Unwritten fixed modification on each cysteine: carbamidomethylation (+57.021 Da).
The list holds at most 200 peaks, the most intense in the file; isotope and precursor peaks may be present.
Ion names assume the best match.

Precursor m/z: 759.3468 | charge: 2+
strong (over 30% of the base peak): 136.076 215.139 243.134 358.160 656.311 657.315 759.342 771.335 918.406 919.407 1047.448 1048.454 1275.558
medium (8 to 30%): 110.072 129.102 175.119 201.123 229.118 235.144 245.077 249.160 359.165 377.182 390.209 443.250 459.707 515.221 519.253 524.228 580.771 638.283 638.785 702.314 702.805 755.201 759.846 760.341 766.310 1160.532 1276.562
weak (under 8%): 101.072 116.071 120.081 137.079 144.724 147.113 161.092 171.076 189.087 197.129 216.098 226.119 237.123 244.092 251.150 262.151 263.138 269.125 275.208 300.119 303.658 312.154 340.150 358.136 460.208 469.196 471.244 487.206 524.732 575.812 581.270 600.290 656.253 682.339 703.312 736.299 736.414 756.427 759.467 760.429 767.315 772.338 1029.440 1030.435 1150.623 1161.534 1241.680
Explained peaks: y1 = 175.119 | y2 = 262.151 | y3 = 390.209 | y4 = 519.253 | y5 = 656.311 | y6 = 771.335 | y7 = 918.406 | y7++ = 459.707 | y8 = 1047.448 | y8++ = 524.228 | y9 = 1160.532 | y9++ = 580.771 | y10 = 1275.558 | y10++ = 638.283 | y11++ = 702.805 | b2 = 243.134 | b3 = 358.160 | b4 = 471.244 | b5 = 600.290 | y8-H2O = 1029.440 | y8-H2O++ = 515.221 | b3-H2O = 340.150 | a2 = 215.139 | a4 = 443.250 | precursor++ = 759.342 | int(DL-CO) = 201.123 | int(QS) = 216.098 | int(DL) = 229.118 | int(ED) = 245.077 | int(EDLE) = 487.206 | imm(Q) = 101.072 | imm(H) = 110.072 | imm(F) = 120.081 | b3 isotope = 359.165 | y7++ isotope = 460.208 | y8++ isotope = 524.732 | y9++ isotope = 581.270 | y10++ isotope = 638.785 | y5 isotope = 657.315 | y11++ isotope = 703.312 | precursor++ isotope = 759.846 | precursor++ 2nd isotope = 760.341 | y6 isotope = 772.338 | y7 isotope = 919.407 | y8-H2O isotope = 1030.435 | y8 isotope = 1048.454 | y9 isotope = 1161.534 | y10 isotope = 1276.562
Best match: LEDLEFDHEQSR
P(correct): 0.99
Molecular formula: C64H96N18O25
Calculated mass: 1516.6794 Da
Explained intensity: 78%
Protein's organism: Homo sapiens

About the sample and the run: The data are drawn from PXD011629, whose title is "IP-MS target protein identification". Monoclonal antibodies were used to immunoprecipitate their target proteins from cell culture extracts, maize or zebrafish tissue lysates. The specific bands, identified by comparison with a negative antibody control on SDS-PAGE and Western blot, were excised and analysed by LC-MS/MS to identify the antigen. The sample: material: SDS-PAGE gel band of immunoprecipitate; treatment: immunoprecipitation with monoclonal antibody; extract: antibody pull-down, in-gel digest. Proteolysis was carried out with trypsin. Acquired with HCD fragmentation.